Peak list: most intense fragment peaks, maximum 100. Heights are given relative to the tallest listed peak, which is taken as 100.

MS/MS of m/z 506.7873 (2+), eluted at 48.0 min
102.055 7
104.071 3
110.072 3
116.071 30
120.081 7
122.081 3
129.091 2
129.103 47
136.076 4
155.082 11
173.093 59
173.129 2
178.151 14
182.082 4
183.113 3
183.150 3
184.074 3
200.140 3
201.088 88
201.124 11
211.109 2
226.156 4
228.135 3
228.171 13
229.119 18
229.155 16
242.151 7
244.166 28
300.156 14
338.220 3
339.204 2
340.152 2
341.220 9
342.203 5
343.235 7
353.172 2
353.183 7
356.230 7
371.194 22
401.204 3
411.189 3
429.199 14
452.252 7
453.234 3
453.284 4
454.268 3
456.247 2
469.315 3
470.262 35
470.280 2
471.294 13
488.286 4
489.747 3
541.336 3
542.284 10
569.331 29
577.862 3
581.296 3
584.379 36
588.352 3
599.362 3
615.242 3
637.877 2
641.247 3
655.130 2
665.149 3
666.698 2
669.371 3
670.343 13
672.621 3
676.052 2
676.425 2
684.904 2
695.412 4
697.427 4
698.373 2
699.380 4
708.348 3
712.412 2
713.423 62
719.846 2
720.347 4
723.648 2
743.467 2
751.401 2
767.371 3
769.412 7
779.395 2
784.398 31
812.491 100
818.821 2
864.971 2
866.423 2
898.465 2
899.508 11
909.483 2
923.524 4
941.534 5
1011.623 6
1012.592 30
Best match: AEVEIQVKP (confidence 99%)
PTMs: none; Elemental formula: C45H77N11O15; Calculated monoisotopic mass: 1011.5601 Da; Explained intensity: 66%; Source protein: Calsyntenin-3 (CLSTN3, Q9BQT9); Organism: Homo sapiens
Peak labels:
102.055  E immonium
116.071  y1
173.093  a2
200.140  internal QV-CO
201.088  b2
201.124  internal EV-CO
211.109  internal EV-H2O
226.156  y2-H2O
228.135  internal QV
228.171  internal VK
229.119  internal EV
242.151  internal IQ
244.166  y2
300.156  b3
341.220  internal IQV
342.203  internal VEI
343.235  y3
353.183  internal EIQ-H2O
356.230  internal QVK
371.194  internal EIQ
401.204  a4
411.189  b4-H2O
429.199  b4
453.284  y4-H2O
454.268  y4-NH3
469.315  internal IQVK
470.262  internal VEIQ
471.294  y4
542.284  b5
584.379  y5
670.343  b6
695.412  y6-H2O
713.423  y6
751.401  b7-H2O
769.412  b7
812.491  y7
923.524  y8-H2O
941.534  y8

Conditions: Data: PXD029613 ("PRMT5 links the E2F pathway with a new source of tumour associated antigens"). The sample is from Homo sapiens. Sample conditions: strain: HCT116; material: colon cancer cells. The spectra come from peptides that were not subjected to protease digestion. The experiment used Orbitrap Fusion Lumos as its mass spectrometer.